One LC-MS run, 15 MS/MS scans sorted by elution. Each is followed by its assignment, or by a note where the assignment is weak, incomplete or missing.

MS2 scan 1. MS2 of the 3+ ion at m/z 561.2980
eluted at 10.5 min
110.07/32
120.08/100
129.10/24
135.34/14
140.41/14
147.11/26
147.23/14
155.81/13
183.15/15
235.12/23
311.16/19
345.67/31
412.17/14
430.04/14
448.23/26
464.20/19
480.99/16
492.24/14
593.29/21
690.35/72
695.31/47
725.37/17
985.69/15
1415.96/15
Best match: HKGNSPLASVPTGSSNK picked at isotope +1
ID confidence: 90%
Elemental formula: C70H117N23O25; Species: Saccharomyces cerevisiae; Residues the ladder does not order: H1-P6, L7-V10, G13-N16
Peak labels: y_7 (690.35), Imm-H (110.07), y_7^2 (345.67), y_1 (147.11), y_1-H2O (129.10), y_6 (593.29), b_6^2 (311.16), y_5 (492.24)

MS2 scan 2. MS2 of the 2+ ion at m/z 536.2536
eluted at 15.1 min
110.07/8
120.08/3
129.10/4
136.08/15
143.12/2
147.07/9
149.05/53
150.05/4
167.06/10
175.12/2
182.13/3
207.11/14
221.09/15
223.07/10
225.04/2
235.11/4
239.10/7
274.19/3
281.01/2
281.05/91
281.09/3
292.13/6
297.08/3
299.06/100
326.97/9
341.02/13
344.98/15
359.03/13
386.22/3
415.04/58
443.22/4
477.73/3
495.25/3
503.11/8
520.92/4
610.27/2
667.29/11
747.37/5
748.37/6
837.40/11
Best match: AYGLGN[Deamidated]SSSSK
ID confidence: 80%
Peak labels: Imm-Y (136.08), a_2 (207.11), y_9 (837.40), y_7 (667.29), b_3 (292.13), y_1-H2O (129.10), b_2 (235.11), y_5 (495.25), y_6 (610.27)

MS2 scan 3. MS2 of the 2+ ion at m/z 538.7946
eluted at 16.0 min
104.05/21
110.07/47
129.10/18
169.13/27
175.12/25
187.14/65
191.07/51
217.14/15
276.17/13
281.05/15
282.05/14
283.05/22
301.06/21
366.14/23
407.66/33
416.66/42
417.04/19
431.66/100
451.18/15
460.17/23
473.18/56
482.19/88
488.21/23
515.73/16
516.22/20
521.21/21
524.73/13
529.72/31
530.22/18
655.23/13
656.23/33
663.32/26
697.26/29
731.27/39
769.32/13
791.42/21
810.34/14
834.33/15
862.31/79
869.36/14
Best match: ATLKEVEMR
ID confidence: 60%
Peak labels: y_5 (663.32), y_1 (175.12), Imm-M (104.05), y_6 (791.42)

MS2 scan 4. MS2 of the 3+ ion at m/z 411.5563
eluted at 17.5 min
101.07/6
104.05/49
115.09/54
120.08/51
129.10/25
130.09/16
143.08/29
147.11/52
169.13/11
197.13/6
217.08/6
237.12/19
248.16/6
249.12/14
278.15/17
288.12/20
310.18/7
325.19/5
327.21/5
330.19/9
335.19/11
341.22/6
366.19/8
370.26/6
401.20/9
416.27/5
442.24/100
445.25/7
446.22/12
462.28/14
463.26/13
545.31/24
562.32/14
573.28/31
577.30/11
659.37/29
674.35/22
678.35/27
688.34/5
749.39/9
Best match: RGLDMPVQSTK picked at isotope +1
ID confidence: 99%
Elemental formula: C51H90N16O17S; Species: Saccharomyces cerevisiae; Residues the ladder does not order: R1-L3
Peak labels: b_4 (442.24), y_1 (147.11), Imm-M (104.05), b_5 (573.28), y_6 (659.37), y_1-H2O (129.10), y_1-NH3 (130.09), y_5 (562.32), y_4 (463.26), y_4-NH3 (446.22), internal PV-CO (169.13), y_3 (335.19), y_6^2 (330.19), y_4-H2O (445.25), y_2 (248.16), internal PV (197.13), Imm-Q (101.07), internal PVQ (325.19), b_3 (327.21)

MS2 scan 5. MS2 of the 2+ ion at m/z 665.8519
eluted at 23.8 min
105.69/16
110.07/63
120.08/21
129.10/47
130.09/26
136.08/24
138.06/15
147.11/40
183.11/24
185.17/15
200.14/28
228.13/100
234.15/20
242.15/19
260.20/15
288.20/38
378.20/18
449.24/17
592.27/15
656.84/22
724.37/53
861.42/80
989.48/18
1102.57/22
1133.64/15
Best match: LNLQHFQAGSSK picked at isotope +1
ID confidence: 99%
Elemental formula: C58H92N18O18; Species: Saccharomyces cerevisiae; Residues the ladder does not order: L1-N2, F6-Q7, G9-S10
Peak labels: b_2 (228.13), y_8 (861.42), Imm-H (110.07), y_7 (724.37), y_1-H2O (129.10), y_1 (147.11), a_2 (200.14), y_1-NH3 (130.09), y_10 (1102.57), prec-NH3^2 (656.84), Imm-F (120.08), y_2 (234.15), internal LQ (242.15), y_9 (989.48), y_4 (378.20), y_5 (449.24)

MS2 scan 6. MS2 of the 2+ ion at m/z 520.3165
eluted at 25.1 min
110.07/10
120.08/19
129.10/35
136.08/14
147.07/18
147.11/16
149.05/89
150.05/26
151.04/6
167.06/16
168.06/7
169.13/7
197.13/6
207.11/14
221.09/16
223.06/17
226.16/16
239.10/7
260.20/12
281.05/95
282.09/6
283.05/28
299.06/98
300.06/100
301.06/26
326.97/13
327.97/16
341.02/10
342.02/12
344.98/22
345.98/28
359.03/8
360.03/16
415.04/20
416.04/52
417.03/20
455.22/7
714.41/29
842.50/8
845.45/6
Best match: VPKPLEDLK picked at isotope +1
ID confidence: 70%
Peak labels: y_1-H2O (129.10), y_6 (714.41), y_1 (147.11), y_2 (260.20), y_7 (842.50), a_2 (169.13), b_2 (197.13)

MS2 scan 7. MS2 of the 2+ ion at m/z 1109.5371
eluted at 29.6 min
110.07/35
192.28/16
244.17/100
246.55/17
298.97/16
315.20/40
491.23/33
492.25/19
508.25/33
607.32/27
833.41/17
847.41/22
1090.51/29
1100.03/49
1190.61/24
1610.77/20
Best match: QELHVEGAYVGDSSNDTVAPK picked at isotope +2
ID confidence: 90%
Elemental formula: C94H146N26O36; Species: Saccharomyces cerevisiae; Residues the ladder does not order: Q1-H4, E6-V10, G11-V18, P20-K21
Peak labels: y_2 (244.17), y_3 (315.20), Imm-H (110.07), b_4-NH3 (491.23), b_4 (508.25), y_11 (1090.51), b_5 (607.32)

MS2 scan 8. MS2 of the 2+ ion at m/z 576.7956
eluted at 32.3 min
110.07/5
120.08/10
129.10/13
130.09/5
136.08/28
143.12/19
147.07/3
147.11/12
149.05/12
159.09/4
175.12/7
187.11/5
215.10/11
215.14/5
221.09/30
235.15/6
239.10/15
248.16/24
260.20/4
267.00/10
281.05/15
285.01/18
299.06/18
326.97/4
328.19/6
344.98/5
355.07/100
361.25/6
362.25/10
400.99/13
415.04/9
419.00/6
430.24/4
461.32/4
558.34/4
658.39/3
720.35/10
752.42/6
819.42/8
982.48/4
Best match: GIYVN[Deamidated]DETIK
ID confidence: 90%
Elemental formula: C51H81N11O19; Species: Saccharomyces cerevisiae; Residues the ladder does not order: G1-I2, N5-E7
Peak labels: Imm-Y (136.08), a_2 (143.12), y_1-H2O (129.10), y_1 (147.11), y_6 (720.35), y_7 (819.42), y_3 (361.25), y_1-NH3 (130.09), y_8 (982.48), y_2 (260.20)

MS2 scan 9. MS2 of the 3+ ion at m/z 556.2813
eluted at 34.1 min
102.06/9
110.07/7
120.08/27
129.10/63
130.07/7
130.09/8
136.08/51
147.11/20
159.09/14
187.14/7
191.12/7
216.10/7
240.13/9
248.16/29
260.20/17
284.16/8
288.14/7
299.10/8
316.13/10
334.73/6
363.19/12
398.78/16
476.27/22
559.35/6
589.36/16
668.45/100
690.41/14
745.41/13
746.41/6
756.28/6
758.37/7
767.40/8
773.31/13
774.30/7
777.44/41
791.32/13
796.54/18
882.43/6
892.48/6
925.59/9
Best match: DSNKN[Deamidated]GSSVSTILDTK
ID confidence: 85%
Alternative assignments: DSN[Deamidated]KNGSSVSTILDTK, probability 10%
The site of the modification is ambiguous.
Elemental formula: C67H115N19O30; Species: Saccharomyces cerevisiae; Residues the ladder does not order: D1-S8
Peak labels (best match): y_1-H2O (129.10), y_7 (777.44), y_2 (248.16), y_4 (476.27), y_1 (147.11), y_5 (589.36), y_6 (690.41), b_8-H2O (773.31), b_8 (791.32), y_3 (363.19), b_3-H2O (299.10), y_1-NH3 (130.09), b_8-NH3 (774.30)

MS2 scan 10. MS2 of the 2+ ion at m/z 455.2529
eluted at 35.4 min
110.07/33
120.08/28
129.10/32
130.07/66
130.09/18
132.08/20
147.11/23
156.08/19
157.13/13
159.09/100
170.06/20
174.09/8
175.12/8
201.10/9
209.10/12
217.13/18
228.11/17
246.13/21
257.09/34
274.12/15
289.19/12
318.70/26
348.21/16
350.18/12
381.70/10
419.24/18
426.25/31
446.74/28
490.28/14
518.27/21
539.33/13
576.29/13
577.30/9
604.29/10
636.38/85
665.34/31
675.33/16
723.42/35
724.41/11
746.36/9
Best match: WSPLHAAK
ID confidence: 99%
Elemental formula: C43H64N12O10; Species: Saccharomyces cerevisiae; Specificity: one end was not made by the enzyme; Residues the ladder does not order: none
Peak labels: Imm-W (159.09), y_6 (636.38), y_7 (723.42), Imm-H (110.07), y_1-H2O (129.10), y_4 (426.25), prec-NH3^2 (446.74), y_6^2 (318.70), y_1 (147.11), a_2 (246.13), y_1-NH3 (130.09), internal PLHA (419.24), internal PLH (348.21), b_2 (274.12), internal PLHAA (490.28), y_5 (539.33), y_3 (289.19), internal HA (209.10)

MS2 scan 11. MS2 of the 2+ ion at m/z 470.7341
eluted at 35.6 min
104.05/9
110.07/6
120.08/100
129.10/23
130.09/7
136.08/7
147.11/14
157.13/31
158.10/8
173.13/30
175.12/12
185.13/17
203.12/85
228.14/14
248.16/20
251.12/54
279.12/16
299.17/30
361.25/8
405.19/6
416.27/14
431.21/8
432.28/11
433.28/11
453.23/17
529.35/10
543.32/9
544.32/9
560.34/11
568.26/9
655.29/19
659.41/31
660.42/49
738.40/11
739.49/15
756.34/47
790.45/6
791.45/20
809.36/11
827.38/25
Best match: LATSDMFR
ID confidence: 99%
Elemental formula: C40H65N11O13S; Specificity: one end was not made by the enzyme; Residues the ladder does not order: M6-F7
Peak labels: Imm-F (120.08), y_6 (756.34), a_2 (157.13), y_7 (827.38), y_5 (655.29), b_2 (185.13), y_3 (453.23), y_1 (175.12), y_7-H2O (809.36), y_4 (568.26), Imm-M (104.05), y_7-H2O^2 (405.19)

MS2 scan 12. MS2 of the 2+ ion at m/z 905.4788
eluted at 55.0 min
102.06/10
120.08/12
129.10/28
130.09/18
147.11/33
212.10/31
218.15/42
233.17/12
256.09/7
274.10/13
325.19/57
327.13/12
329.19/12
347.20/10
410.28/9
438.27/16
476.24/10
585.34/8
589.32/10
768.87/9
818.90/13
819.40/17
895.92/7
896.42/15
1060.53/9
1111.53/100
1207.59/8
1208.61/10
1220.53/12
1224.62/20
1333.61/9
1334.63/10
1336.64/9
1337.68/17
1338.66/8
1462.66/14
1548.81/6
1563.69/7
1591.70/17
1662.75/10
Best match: LFPNLLPSTYESGKDK picked at isotope +1
ID confidence: 90%
Elemental formula: C83H129N19O26; Species: Saccharomyces cerevisiae; Residues the ladder does not order: L1-F2, P3-N4, P7-D15
Peak labels: y_10 (1111.53), internal PNL (325.19), y_1 (147.11), y_1-H2O (129.10), y_11 (1224.62), y_1-NH3 (130.09), y_12 (1337.68), internal PNLL (438.27), internal ESG (274.10), a_2 (233.17), Imm-F (120.08), Imm-E (102.06), b_5 (585.34), y_11-NH3 (1207.59), internal ESG-H2O (256.09), y_14 (1548.81)

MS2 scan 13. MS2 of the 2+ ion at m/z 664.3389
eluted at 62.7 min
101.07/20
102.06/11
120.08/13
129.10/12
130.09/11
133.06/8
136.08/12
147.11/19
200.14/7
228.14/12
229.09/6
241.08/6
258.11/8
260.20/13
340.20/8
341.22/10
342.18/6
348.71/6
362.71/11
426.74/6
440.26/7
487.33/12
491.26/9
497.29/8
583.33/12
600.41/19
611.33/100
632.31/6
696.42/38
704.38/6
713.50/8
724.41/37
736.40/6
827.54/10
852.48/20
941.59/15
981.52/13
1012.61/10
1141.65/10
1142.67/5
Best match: AHIDPLGISFGSN
ID confidence: 50%
Peak labels: Imm-F (120.08), y_1 (133.06), b_7 (704.38)

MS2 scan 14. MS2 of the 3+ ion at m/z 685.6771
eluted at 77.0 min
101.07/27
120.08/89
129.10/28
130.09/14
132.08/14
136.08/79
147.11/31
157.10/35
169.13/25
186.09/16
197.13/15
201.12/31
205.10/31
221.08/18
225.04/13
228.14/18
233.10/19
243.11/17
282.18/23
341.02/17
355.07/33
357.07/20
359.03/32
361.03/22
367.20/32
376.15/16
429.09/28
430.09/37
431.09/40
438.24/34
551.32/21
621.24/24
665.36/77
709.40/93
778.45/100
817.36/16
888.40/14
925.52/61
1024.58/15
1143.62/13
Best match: TMLM[Oxidation]DLFYTTIPNHLTK
ID confidence: 50%
Peak labels: y_6 (709.40), Imm-F (120.08), Imm-Y (136.08), y_1 (147.11), a_2 (205.10), y_1-H2O (129.10), b_2 (233.10), internal LM[Oxidation]D (376.15), y_9 (1024.58), y_1-NH3 (130.09)

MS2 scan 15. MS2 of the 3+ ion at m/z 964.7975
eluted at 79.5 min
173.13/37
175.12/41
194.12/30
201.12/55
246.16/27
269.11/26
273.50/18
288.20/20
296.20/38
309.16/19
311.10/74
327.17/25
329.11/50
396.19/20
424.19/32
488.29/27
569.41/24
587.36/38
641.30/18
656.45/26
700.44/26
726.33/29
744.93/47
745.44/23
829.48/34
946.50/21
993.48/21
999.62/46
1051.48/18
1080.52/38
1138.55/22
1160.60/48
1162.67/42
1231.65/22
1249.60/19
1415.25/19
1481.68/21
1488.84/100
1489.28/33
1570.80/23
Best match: MHQLSEPQIM[Oxidation]SIASELSTMTIEGDAR picked at isotope +1
ID confidence: 60%
Peak labels: y_1 (175.12), y_10 (1080.52), b_6 (726.33), y_2 (246.16), b_2 (269.11), y_9 (993.48)

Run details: The analysed material came from Saccharomyces cerevisiae. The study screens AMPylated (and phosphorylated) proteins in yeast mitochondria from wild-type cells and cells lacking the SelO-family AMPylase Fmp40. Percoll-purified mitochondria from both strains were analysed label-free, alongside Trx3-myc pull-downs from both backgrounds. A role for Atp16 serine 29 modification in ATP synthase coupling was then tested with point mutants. Experimental condition: material: mitochondria; genotype: wild type; method: Orbitrap Exploris 480, DDA positive mode. The digest was prepared with trypsin. Fragment ions were generated by HCD.